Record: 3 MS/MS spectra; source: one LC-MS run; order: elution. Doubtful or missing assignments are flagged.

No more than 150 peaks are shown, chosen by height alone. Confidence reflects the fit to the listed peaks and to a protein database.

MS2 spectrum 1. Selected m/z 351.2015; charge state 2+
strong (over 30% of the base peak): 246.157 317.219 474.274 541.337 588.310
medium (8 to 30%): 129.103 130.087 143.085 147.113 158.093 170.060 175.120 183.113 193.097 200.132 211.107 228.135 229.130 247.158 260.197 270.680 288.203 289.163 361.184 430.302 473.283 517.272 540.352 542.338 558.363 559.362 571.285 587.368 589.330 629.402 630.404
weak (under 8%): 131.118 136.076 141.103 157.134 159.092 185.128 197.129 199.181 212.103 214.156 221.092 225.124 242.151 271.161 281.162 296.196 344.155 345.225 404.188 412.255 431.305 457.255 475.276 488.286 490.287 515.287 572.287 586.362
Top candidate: AGLVDAR
Confidence in the match: 50%
Precursor neutral mass: 700.388 Da
Peaks accounted for: 158.093 is y1-NH3, 175.120 is y1, 214.156 is a3, 229.130 is y2-NH3, 242.151 is b3, 246.157 is y2, 247.158 is y2 iso1, 344.155 is y3-NH3, 361.184 is y3
Further peaks fit a co-eluting peptide: AAQLGLK (2+, m/z 350.72): 147.113 is y1, 260.197 is y2, 317.219 is y3, 430.302 is y4, 558.363 is y5, 629.402 is y6

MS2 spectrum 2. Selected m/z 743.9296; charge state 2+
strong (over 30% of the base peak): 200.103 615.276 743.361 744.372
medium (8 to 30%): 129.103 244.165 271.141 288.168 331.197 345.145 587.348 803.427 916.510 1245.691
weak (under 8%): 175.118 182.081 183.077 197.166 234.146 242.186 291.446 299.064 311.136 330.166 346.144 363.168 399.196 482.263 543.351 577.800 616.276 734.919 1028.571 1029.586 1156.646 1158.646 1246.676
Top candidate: unknown
Precursor neutral mass: 1485.845 Da

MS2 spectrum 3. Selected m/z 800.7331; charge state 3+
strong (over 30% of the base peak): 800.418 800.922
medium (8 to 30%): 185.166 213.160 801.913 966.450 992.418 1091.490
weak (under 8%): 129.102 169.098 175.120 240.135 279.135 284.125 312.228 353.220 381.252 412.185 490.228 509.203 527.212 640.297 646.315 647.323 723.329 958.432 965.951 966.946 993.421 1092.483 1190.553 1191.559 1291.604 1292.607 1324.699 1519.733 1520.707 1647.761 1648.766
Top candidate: unassigned
Precursor neutral mass: 2399.177 Da

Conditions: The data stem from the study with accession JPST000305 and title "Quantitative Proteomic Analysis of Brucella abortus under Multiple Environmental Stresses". The biological source of the sample is Brucella abortus. Conditions of this sample: strain: 104-M; material: cells. Protease for the digest: trypsin. Run on Q Exactive.